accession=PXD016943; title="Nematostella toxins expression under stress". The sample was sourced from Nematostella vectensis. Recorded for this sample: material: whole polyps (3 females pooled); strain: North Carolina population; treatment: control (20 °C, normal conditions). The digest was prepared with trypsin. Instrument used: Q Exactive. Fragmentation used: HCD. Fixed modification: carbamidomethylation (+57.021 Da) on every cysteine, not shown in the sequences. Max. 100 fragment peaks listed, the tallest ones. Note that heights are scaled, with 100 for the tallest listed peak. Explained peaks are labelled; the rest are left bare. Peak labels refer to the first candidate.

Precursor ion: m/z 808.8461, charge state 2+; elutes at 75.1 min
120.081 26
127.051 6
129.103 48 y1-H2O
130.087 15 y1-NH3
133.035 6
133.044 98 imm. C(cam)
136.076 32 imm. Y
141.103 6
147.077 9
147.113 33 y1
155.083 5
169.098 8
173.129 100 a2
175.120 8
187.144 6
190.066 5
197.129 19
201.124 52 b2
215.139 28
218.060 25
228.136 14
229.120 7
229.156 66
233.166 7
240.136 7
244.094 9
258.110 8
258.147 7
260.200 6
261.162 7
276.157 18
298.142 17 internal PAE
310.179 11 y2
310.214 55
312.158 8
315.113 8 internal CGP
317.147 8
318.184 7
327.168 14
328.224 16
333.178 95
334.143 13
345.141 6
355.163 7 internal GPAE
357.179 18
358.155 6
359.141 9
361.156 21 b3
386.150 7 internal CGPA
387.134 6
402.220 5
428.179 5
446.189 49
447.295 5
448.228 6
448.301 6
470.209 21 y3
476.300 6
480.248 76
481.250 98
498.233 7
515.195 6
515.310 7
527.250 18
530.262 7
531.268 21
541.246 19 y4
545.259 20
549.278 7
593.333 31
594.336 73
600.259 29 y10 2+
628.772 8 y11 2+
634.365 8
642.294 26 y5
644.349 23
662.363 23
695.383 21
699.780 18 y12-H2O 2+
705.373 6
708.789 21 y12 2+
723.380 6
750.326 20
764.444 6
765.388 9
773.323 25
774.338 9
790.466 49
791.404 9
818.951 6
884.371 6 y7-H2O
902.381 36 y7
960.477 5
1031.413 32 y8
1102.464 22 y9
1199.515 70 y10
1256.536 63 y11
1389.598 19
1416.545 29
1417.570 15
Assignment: SICGPAEEMTACYK
Reliability: high
Chemical formula: C66H105N17O24S3 | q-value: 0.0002 | Protein's organism: Nematostella vectensis | Measured neutral mass: 1615.678 Da